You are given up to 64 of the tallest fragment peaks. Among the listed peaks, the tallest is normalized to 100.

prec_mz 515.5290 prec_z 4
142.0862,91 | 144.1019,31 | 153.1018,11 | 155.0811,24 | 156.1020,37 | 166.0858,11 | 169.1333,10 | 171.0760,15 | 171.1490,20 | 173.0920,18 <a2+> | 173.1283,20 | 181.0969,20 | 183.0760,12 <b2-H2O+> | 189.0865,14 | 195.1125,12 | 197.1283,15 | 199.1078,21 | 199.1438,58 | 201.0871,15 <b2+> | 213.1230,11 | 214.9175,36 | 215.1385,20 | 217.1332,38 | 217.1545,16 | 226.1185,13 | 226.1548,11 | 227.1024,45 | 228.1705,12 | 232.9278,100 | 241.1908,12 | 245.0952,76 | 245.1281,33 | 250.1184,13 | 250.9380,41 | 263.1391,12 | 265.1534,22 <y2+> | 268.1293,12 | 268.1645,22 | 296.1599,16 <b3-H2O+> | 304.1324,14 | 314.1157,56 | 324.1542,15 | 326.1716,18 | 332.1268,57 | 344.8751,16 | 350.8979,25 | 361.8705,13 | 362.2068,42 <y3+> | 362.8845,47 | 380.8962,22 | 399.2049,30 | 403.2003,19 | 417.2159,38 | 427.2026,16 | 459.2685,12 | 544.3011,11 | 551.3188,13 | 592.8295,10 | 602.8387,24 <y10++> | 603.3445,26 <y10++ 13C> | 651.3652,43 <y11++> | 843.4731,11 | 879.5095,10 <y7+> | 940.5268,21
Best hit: EAIPM[+15.9949]SIPPEVKFNKPFV
Estimated probability: 0.90
Calculated mass: 2058.0860 Da
Explained intensity: 14%
Backbone bonds with an ion: 6 of 17
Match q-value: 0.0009
From protein: Alpha-1-antitrypsin (SERPINA1, P01009)
Protein's organism: Homo sapiens
Measured neutral mass: 2058.087 Da
Order not shown by the fragments: E1-A2, I3-I7, P9-V11, K12-K15, F17-V18

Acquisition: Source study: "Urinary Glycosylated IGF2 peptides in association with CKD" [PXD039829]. This one is from Homo sapiens. Conditions of this sample: material: urine; method: CE-MS/MS, Orbitrap Velos, positive mode, HCD. Undigested sample; no protease applied.